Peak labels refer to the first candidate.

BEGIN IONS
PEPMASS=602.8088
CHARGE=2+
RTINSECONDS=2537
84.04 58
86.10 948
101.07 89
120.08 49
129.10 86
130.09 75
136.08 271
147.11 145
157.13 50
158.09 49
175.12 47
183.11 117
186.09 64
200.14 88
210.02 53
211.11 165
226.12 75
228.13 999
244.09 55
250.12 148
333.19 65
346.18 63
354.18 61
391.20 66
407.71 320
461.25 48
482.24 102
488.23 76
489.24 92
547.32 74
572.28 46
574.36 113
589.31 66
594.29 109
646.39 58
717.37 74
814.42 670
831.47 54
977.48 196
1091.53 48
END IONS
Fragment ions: 84.04 [imm(Q-NH3)]; 86.10 [imm(L/I)]; 101.07 [imm(Q)]; 129.10 [y_1-H2O]; 130.09 [y_1-NH3]; 136.08 [imm(Y)]; 147.11 [y_1]; 200.14 [a_2]; 211.11 [b_2-NH3]; 226.12 [internal PQ]; 228.13 [b_2]; 333.19 [y_2]; 354.18 [internal PQQ]; 391.20 [b_3]; 407.71 [y_6 2+]; 461.25 [y_3]; 482.24 [internal PQQQ]; 489.24 [y_7 2+]; 572.28 [y_4-NH3]; 589.31 [y_4]; 594.29 [precursor-NH3 2+]; 717.37 [y_5]; 814.42 [y_6]; 977.48 [y_7]; 1091.53 [y_8]
Interpretation: INYPQQQWK, 0.99
Monoisotopic mass: 1203.6037 Da
Mass error: -0.5 ppm
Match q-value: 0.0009
Protein match: Aminopeptidase (PLOB_00050106, A0ABN8Q337)
Position in protein: 601-609
Neutral mass: 1203.603 Da
Stretches of unproven order: none

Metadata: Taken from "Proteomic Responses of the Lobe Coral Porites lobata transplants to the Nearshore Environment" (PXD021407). Sample species: Porites lobata. Sample details: material: coral fragment; extract: host S9 post-mitochondrial protein fraction, tryptic digest. Protease for the digest: trypsin. The spectra come from Q Exactive, and fragmentation was by HCD.